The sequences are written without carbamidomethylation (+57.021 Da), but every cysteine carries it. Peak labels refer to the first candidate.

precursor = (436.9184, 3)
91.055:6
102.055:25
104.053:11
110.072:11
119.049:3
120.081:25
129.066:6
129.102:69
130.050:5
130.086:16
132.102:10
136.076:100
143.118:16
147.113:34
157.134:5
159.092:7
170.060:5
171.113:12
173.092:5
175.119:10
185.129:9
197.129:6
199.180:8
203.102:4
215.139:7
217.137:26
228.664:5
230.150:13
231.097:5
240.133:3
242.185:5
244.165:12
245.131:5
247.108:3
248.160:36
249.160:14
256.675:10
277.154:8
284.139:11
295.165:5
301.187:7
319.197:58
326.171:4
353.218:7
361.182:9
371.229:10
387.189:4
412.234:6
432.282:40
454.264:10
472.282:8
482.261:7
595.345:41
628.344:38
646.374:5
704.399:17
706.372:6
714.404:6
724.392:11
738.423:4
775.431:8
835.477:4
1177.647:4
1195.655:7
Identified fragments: 102.06 imm(E), 129.10 y1-H2O, 130.09 y1-NH3, 136.08 imm(Y), 147.11 y1, 157.13 int LA-CO, 173.09 int AT, 185.13 int LA, 197.13 int LT-H2O, 203.10 int TE-CO, 215.14 int LT, 230.15 y2-H2O, 231.10 int TE, 242.19 b2, 248.16 y2, 249.16 int YL-CO, 277.15 int YL, 301.19 y3-H2O, 319.20 y3, 353.22 b3-H2O, 371.23 b3, 432.28 y4, 595.35 y5, 706.37 y6-H2O, 714.40 b6, 724.39 y6, 1177.65 y10-H2O, 1195.66 y10
Peptide: LKELTEYLATK (prob. 0.98)
Molecular formula: C60H101N13O19
Calculated mass: 1307.7337 Da
Precursor mass error: -0.2 ppm
Neutral mass: 1307.733 Da

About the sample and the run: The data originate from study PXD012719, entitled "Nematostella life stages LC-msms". Organism(s): Nematostella vectensis. Protein cleavage by trypsin. Spectrometer: Q Exactive. Note that fragments of known charge are reported as if singly charged.